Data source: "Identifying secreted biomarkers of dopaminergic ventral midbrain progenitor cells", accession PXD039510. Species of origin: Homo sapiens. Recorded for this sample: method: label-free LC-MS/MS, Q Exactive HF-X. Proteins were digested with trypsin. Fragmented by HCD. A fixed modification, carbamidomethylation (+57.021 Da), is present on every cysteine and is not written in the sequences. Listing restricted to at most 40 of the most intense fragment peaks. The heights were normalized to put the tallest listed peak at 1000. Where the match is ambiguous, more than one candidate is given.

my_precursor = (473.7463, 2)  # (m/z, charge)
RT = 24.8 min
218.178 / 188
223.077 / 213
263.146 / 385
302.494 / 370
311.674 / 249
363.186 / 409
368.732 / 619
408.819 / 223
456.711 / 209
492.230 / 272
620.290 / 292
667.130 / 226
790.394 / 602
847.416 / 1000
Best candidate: VGGLQETDK
ID confidence: high, 99%
Runners-up: none found
Elemental formula: C39H67N11O16; Backbone bonds with an ion: 5 of 8; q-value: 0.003; Source protein: Fibulin-1 (FBLN1, P23142); Neutral mass: 945.478 Da; Cleavage: one end was not made by the enzyme; Order not fixed by the main ion series: G3-L4, T7-K9
Marked peaks:
218.178 / 188 ?
223.077 / 213 ?
263.146 / 385 ?
302.494 / 370 ?
311.674 / 249 ?
363.186 / 409 y3
368.732 / 619 ?
408.819 / 223 ?
456.711 / 209 ?
492.230 / 272 y4
620.290 / 292 y5
667.130 / 226 ?
790.394 / 602 y7
847.416 / 1000 y8